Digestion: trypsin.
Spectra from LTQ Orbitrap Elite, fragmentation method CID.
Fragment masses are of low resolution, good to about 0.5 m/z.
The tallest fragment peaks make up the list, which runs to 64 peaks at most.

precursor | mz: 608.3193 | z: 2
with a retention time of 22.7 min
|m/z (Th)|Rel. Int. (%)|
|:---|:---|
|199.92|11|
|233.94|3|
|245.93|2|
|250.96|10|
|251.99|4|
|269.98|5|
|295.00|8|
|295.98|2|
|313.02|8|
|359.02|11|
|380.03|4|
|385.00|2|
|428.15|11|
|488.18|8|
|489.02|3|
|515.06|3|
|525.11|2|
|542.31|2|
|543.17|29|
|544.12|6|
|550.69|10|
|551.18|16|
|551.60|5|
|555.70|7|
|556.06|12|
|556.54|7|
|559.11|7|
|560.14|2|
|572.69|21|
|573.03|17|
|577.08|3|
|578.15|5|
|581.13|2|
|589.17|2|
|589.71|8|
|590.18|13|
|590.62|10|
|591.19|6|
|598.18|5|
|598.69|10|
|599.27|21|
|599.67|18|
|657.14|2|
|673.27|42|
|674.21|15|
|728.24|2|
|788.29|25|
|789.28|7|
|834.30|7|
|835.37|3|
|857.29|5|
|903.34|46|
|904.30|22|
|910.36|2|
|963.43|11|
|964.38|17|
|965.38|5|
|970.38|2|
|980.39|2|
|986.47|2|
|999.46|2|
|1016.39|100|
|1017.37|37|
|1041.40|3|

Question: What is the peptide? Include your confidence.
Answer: AKLDDNAELAR
Match confidence: 99%

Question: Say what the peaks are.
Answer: y(9) at 1016.39; y(8) at 903.34; y(6) at 673.27; y(9) isotope at 1017.37; b(5) at 543.17; y(7) at 788.29; y(8) isotope at 904.30; p-H2O^2+ at 599.27; y(10)^2+ at 572.69; y(6) isotope at 674.21; y(3) at 359.02; b(2) at 199.92; b(4) at 428.15; y(4) at 488.18; b(3) at 313.02; y(7) isotope at 789.28; b(5) isotope at 544.12; b(8) at 857.29; b(10) at 1041.40; y(4) isotope at 489.02; b(5)-H2O at 525.11; y(2) at 245.93; b(9) at 970.38; y(9)-NH3 at 999.46; b(6) at 657.14; b(7) at 728.24